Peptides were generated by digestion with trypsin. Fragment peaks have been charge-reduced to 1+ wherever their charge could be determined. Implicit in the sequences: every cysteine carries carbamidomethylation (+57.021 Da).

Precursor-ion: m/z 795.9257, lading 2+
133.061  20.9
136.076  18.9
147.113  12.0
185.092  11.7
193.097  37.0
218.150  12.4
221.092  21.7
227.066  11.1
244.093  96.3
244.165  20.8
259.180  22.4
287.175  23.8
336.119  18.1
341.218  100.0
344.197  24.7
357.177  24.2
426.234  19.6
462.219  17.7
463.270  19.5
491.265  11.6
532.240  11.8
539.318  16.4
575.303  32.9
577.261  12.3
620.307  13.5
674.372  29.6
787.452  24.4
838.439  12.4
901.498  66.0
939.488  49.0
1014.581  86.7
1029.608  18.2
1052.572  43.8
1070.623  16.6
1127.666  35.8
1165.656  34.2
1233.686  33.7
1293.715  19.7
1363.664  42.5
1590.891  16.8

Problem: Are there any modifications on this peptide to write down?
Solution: Modifications to report: none.

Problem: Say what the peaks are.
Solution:
136.076,imm. Y
147.113,y1+
193.097,a2+
218.150,y2+
221.092,b2+
336.119,b3+
341.218,internal LLN
357.177,internal DQL
462.219,y4+
575.303,y5+
577.261,b5+
674.372,y6+
787.452,y7+
901.498,y8+
1014.581,y9+
1127.666,y10+

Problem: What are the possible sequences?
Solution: GYDQLLNLVLDEAK
How sure: 0.99

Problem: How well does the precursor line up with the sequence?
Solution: The error is +4.2 ppm relative to the theoretical m/z of 795.9223.

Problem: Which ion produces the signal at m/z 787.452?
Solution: The peak at m/z 787.452 comes from y7+, that is, the last 7 residues (LVLDEAK), charge 1+.

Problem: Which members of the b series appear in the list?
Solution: b2, b3 and b5.

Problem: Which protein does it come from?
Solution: U6 snRNA-associated Sm-like protein LSm7 (LOC104224160, A0A1U7WHD6, Nicotiana sylvestris), residues 35 to 48; number of other genes with the same peptide: 1.